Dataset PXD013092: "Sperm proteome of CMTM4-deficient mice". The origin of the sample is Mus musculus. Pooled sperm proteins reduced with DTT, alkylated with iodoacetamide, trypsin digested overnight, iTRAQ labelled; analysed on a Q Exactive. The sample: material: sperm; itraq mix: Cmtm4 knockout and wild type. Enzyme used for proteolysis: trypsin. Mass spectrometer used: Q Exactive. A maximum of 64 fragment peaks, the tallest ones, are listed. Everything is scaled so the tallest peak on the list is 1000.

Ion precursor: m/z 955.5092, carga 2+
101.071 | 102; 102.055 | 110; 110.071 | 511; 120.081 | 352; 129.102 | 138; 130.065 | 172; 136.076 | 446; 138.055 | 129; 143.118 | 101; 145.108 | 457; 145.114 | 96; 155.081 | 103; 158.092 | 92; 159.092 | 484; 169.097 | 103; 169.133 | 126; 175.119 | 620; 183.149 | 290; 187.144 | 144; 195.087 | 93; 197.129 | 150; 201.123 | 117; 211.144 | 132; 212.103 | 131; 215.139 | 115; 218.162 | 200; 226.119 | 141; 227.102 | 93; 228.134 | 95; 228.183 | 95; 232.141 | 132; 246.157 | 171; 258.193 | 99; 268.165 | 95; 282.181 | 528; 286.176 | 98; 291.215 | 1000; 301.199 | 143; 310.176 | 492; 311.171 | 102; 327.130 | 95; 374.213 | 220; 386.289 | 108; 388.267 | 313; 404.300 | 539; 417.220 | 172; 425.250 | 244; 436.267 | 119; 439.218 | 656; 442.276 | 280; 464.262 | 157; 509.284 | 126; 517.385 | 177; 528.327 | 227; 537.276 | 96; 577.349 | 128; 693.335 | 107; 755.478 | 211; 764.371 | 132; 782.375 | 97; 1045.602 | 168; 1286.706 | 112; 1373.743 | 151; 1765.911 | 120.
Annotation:
  175.119 y1 +R
  442.276 y4 +PGI
  755.478 y7 +SLL
  1286.706 y12
  1373.743 y13 +S
  246.157 b1 +[+144.1021]-T
  374.213 b2 +Q
  537.276 b3 +Y
  782.375 b6 +SSA
  158.092 y1-NH3
  425.250 y4-NH3
  693.335 b5-H2O
  764.371 b6-H2O
  218.162 a1
  509.284 a3
  268.165 int. LPG
  101.071 immonium Q
  102.055 immonium E
  136.076 immonium Y
  145.108 cleaved tag
Leading candidate: [+144.1021]-TQYSSAMLESLLPGIR
Confidence in the match: 99%
Formula: C81[13C]3H140N21[15N]O26S | Calculated mass: 1909.0101 Da | Precursor error: -3.3 ppm | Share of listed intensity explained: 30% | Cleavages seen: 8 of 15 | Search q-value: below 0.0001 | From protein: Puromycin-sensitive aminopeptidase (Npepps, Q11011) | Residues the ladder does not order: S5-A6, M7-E9, S10-L12, P13-I15